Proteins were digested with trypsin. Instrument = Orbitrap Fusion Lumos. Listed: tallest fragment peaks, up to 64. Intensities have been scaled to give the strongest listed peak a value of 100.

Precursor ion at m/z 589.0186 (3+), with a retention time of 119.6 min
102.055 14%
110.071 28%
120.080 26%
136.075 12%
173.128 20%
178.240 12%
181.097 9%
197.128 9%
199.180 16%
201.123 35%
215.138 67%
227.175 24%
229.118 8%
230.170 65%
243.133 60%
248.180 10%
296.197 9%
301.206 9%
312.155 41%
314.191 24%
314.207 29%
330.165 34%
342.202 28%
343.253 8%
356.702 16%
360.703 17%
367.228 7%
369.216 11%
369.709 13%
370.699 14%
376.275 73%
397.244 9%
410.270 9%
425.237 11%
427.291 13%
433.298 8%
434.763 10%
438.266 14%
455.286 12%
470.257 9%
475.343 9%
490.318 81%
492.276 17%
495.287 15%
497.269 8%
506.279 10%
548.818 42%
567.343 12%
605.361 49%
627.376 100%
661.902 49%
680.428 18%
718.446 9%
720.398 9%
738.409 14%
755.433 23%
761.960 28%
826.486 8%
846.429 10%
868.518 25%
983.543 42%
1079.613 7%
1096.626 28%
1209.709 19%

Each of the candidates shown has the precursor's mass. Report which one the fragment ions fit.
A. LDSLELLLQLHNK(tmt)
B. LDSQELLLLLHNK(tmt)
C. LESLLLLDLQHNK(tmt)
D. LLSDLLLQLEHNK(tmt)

C = LESLLLLDLQHNK(tmt).

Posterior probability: 99%
Assignments: {"y3": 627.376, "y2": 490.318, "y1": 376.275, "a2": 215.138, "whole tag": 230.170, "b2": 243.133, "y9^2+": 661.902, "y8^2+": 605.361, "y7^2+": 548.818, "y6": 983.543, "b3-H2O": 312.155, "int. SL": 201.123, "b3": 330.165, "int. SLL": 314.207, "y11^2+": 761.960, "y7": 1096.626, "int. LLD": 342.202, "imm H": 110.071, "y5": 868.518, "y3^2+": 314.191, "int. LL": 227.175, "y4": 755.433, "int. SL-CO": 173.128, "y8": 1209.709, "y6^2+": 492.276, "int. LL-CO": 199.180, "imm E": 102.055, "y4-NH3": 738.409, "y4-NH3^2+": 369.709, "int. SLLL": 427.291, "int. LLLD": 455.286, "b4-H2O": 425.237, "y5^2+": 434.763, "int. LDLQ": 470.257, "int. SLL-H2O": 296.197, "y10^2+": 718.446, "int. LD": 229.118, "y12^2+": 826.486, "y7-NH3": 1079.613}